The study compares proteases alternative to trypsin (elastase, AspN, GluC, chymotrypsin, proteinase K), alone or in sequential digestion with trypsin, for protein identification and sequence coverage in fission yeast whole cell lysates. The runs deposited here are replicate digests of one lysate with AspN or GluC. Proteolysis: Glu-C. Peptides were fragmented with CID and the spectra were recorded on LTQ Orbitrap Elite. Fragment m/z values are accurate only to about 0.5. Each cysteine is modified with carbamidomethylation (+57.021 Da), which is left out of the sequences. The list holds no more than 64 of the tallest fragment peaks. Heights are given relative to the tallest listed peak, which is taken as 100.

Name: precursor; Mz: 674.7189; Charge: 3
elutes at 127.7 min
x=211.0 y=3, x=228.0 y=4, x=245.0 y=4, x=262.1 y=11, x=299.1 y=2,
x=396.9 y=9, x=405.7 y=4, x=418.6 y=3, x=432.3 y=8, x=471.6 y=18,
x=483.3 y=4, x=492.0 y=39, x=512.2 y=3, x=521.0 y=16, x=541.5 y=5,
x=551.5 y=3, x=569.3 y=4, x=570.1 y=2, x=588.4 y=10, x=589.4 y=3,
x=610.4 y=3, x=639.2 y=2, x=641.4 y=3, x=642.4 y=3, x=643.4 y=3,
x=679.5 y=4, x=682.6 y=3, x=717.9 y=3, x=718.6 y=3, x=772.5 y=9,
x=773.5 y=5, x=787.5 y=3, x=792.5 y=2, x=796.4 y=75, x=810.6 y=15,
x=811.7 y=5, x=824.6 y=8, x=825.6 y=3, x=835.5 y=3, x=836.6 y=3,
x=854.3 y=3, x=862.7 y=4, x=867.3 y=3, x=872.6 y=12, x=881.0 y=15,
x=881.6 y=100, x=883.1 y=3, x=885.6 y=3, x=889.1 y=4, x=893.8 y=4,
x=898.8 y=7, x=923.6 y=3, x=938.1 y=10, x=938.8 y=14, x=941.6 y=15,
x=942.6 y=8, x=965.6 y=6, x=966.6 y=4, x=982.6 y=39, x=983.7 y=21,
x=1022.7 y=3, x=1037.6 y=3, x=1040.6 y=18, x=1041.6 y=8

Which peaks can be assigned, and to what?
262.1 y2 +NE | 432.3 y4 +GL | 588.4 y5 +R | 772.5 y7 +LA | 885.6 y8 +L | 982.6 y9 +P | 492.0 y9(2+) | 541.5 y10(2+) +V | 862.7 y16(2+) | 610.4 b6 | 810.6 b8 +SI | 941.6 b9 +M | 471.6 b9(2+) | 1040.6 b10 +V | 521.0 b10(2+) | 682.6 b13(2+) +PLL | 796.4 b15(2+) +AR | 824.6 b16(2+) +G | 881.0 b17(2+) +L | 938.1 b18(2+) +N | 641.4 y6-H2O | 642.4 y6-NH3 | 679.5 b7-H2O | 792.5 b8-H2O | 923.6 b9-H2O | 1022.7 b10-H2O | 589.4 y5 M+1 | 773.5 y7 M+1 | 811.7 b8 M+1 | 942.6 b9 M+1 | 983.7 y9 M+1 | 1041.6 b10 M+1

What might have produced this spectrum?
VQAPTLSIMVPLLARGLNE
Estimated confidence: 0.99